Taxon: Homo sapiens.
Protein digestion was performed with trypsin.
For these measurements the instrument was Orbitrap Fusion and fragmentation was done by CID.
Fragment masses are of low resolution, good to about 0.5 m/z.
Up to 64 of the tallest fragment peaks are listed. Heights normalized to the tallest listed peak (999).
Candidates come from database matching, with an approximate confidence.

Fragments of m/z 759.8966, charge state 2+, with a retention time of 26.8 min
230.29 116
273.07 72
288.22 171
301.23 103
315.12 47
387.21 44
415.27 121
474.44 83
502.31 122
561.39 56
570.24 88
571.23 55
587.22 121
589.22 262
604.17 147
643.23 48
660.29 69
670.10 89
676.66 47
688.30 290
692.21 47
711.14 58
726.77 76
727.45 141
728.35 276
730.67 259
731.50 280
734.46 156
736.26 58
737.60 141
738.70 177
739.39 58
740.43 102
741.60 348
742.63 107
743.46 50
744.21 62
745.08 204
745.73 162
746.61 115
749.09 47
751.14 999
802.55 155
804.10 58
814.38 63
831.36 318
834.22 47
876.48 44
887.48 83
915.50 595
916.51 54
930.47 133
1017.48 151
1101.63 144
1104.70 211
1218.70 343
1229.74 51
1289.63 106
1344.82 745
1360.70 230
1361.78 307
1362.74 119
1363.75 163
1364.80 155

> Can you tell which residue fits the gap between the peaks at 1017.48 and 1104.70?
The two peaks differ by 87.22; this matches serine (S), residue mass 87.03.

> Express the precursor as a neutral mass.
Mass (neutral) 1517.779 Da, computed as (m/z − 1.00728) × 2.

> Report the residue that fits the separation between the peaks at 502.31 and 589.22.
Delta = 86.91; match: serine (S) (residue mass 87.03).

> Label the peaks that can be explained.
604.17: y4 | 831.36: y6 +GK[Acetyl] | 930.47: y7 +V | 1017.48: y8 +S | 1104.70: y9 +S | 1218.70: y10 +N | 301.23: b1 +[TMT6plex]-A | 415.27: b2 +N | 502.31: b3 +S | 589.22: b4 +S | 688.30: b5 +V | 915.50: b7 +GK[Acetyl] | 1101.63: b8 +W | 1229.74: b9 +Q | 1344.82: b10 +D | 587.22: y4-NH3 | 814.38: y6-NH3 | 727.45: b6-H2O | 728.35: b6-NH3 | 387.21: a2 | 474.44: a3 | 561.39: a4 | 660.29: a5 | 887.48: a7 | 751.14: precursor-H2O++ | 916.51: b7 isotope

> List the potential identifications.
[TMT6plex]-ANSSVGK[Acetyl]WQDR, very strong

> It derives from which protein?
Pre-mRNA 3'-end-processing factor FIP1 (FIP1L1, Q6UN15), residues 288 to 298.